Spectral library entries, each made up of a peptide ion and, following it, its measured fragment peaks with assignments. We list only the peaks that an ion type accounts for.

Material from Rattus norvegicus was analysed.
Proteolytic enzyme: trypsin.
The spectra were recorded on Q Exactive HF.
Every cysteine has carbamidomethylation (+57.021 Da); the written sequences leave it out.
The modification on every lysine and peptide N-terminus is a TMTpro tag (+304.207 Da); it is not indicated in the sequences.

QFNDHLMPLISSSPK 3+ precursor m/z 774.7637
110.071|415 (imm. H)
120.081|17 (imm. F)
183.149|72 (internal PL-CO)
211.144|92 (internal PL)
305.214|39 (intact tag)
324.228|28 (internal PLI)
342.184|35 (internal LMP)
411.260|16 (internal PLIS)
433.273|62 (b1)
451.320|94 (y1)
464.733|17 (b5-H2O++)
548.373|479 (y2)
580.341|34 (b2)
617.397|13 (y3-H2O)
635.405|123 (y3)
694.385|68 (b3)
722.437|122 (y4)
791.459|18 (y5-H2O)
792.385|13 (b4-NH3)
809.411|627 (b4)
809.469|275 (y5)
918.475|573 (a5)
922.553|112 (y6)
929.446|27 (b5-NH3)
946.470|999 (b5)
1031.559|152 (a6)
1035.638|29 (y7)
1041.541|30 (b6-H2O)
1059.554|519 (b6)
1132.690|195 (y8)
1162.600|45 (a7)
1172.583|28 (b7-H2O)
1190.595|337 (b7)
1263.732|34 (y9)
1287.647|41 (b8)
1372.736|31 (a9)
1400.732|72 (b9)
1485.820|12 (a10)
1513.815|15 (b10)
Confidence: 99%

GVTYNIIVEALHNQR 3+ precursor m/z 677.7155
110.071|209 (imm. H)
136.076|356 (imm. Y)
175.119|103 (y1)
229.118|32 (internal VE)
252.109|29 (internal HN)
277.643|44 (y4++)
278.114|97 (internal YN)
305.214|114 (intact tag)
362.236|50 (b1)
379.162|40 (internal TYN)
417.220|71 (y3)
461.304|175 (b2)
537.253|48 (y4-NH3)
544.342|141 (b3-H2O)
554.279|155 (y4)
562.352|368 (b3)
667.364|126 (y5)
697.421|37 (a4)
707.405|81 (b4-H2O)
721.374|34 (y6-NH3)
725.415|300 (b4)
738.400|265 (y6)
811.463|71 (a5)
839.458|999 (b5)
849.428|54 (y7-H2O)
850.414|34 (y7-NH3)
867.441|397 (y7)
924.549|45 (a6)
949.486|51 (y8-NH3)
952.542|325 (b6)
966.511|666 (y8)
1065.629|58 (b7)
1079.596|329 (y9)
1306.720|33 (y11)
Confidence: 99%

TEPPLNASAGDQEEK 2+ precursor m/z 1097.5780
305.215|89 (intact tag)
406.262|187 (b1)
422.240|32 (internal PPLN)
451.320|203 (y1)
493.277|31 (internal PPLNA)
507.309|96 (a2)
517.294|45 (b2-H2O)
535.305|591 (b2)
580.362|98 (y2)
632.357|102 (b3)
709.405|80 (y3)
814.500|44 (a5)
819.453|27 (y4-H2O)
820.437|58 (y4-NH3)
837.462|210 (y4)
842.494|119 (b5)
952.492|53 (y5)
956.537|119 (b6)
1009.511|154 (y6)
1027.573|110 (b7)
1088.571|81 (precursor-H2O++)
1114.607|70 (b8)
1167.576|186 (y8)
1185.642|43 (b9)
1238.619|141 (y9)
1352.661|131 (y10)
1357.691|117 (b11)
1465.742|37 (y11)
1562.799|107 (y12)
1614.796|31 (b13)
1641.843|30 (y13-H2O)
1642.826|42 (y13-NH3)
1659.850|999 (y13)
1743.836|42 (b14)
1770.874|39 (y14-H2O)
Confidence: 99%